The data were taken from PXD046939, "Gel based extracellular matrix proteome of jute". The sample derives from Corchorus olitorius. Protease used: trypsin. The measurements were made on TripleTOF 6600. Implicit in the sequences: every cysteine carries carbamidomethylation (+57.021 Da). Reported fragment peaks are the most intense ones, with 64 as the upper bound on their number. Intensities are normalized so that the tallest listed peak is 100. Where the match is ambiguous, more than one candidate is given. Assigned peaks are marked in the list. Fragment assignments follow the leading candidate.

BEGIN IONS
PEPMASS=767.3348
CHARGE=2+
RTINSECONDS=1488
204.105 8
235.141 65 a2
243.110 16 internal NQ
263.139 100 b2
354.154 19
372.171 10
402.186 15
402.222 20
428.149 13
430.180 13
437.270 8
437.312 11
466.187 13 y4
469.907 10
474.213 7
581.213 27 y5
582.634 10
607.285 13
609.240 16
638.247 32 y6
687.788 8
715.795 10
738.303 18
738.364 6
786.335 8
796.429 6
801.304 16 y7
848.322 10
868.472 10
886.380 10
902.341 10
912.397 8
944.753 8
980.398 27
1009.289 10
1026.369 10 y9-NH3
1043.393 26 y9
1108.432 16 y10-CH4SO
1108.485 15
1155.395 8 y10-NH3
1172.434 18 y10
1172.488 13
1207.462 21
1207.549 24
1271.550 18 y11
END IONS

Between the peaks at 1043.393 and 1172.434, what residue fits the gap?
gap=129.041; residue=glutamate (E); residue mass=129.043

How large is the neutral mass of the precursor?
1532.655 Da = 2 × (m/z − 1.00728).

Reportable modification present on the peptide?
Yes: oxidation on M12.

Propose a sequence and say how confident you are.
{"YVVENQYGDDGM(+15.99)K": "99%"}

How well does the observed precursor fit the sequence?
Expected m/z 767.3299; deviation +6.3 ppm.

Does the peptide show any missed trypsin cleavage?
None present.